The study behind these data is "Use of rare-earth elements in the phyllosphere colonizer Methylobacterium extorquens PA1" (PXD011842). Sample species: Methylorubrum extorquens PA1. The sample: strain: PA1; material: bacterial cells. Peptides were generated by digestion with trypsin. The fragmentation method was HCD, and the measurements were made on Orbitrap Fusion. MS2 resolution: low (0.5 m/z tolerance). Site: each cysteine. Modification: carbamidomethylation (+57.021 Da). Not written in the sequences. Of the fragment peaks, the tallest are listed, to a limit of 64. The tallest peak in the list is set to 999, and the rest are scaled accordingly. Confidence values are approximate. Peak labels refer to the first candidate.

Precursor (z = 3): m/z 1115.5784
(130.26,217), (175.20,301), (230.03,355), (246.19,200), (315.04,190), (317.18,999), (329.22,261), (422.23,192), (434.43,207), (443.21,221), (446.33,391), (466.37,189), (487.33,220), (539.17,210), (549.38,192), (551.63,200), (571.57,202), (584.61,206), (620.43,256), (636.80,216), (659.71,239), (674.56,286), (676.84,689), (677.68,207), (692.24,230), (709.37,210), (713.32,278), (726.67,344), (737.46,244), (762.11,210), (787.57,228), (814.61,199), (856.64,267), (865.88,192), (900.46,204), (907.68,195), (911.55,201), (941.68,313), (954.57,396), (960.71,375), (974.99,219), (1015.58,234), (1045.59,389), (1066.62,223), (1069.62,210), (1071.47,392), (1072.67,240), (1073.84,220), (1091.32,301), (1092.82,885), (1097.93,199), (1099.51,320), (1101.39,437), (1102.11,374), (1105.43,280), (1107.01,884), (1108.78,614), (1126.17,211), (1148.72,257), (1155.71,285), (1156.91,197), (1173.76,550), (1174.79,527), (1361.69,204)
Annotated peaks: 175.20 (y1), 246.19 (y2), 317.18 (y3), 446.33 (y4), 674.56 (y6), 1015.58 (y9), 1173.76 (y11), 230.03 (b2), 329.22 (b3), 814.61 (b8), 1071.47 (b11), 726.67 (b15++), 762.11 (b16++), 1155.71 (y11-H2O), 1072.67 (b11 M+1), 1156.91 (y11-H2O M+1)
Leading candidate: TQVTTGLLDAAPALVAVGCFSVGTNQVDLEAAR [90%]
Mods: only the fixed ones